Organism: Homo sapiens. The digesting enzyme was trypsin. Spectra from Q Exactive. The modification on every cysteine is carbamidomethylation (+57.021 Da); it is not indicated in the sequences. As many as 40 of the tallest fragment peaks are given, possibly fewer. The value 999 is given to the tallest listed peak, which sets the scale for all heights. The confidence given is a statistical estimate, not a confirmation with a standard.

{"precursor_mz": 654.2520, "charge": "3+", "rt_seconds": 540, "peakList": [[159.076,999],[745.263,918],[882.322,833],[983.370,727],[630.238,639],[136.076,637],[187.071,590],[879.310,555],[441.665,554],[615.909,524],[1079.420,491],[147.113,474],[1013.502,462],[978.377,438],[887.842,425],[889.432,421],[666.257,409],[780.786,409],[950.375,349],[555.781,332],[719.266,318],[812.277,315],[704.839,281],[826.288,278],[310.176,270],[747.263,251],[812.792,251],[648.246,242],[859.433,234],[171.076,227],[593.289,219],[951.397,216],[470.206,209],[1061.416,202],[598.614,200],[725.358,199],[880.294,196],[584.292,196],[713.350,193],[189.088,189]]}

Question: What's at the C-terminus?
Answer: The residue is lysine (K).

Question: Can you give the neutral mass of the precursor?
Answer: Using (m/z − 1.00728) × 3, the mass is 1959.734 Da.

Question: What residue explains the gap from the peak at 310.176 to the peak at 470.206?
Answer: Gap of 160.030 observed, consistent with residue mass 160.031 for cysteine (C) with carbamidomethylation.

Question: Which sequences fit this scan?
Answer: DATDRCCVTHDCCYK, probability 0.99

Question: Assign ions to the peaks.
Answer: 136.076 = Imm-Y; 147.113 = y1; 159.076 = a2; 187.071 = b2; 310.176 = y2; 441.665 = y6^2; 470.206 = y3; 615.909 = y14^3; 630.238 = y4; 648.246 = precursor-H2O^3; 666.257 = b11^2; 745.263 = y5; 826.288 = b13^2; 879.310 = b7; 882.322 = y6; 887.842 = y13^2; 950.375 = a8; 978.377 = b8; 983.370 = y7; 1061.416 = b9-H2O; 1079.420 = b9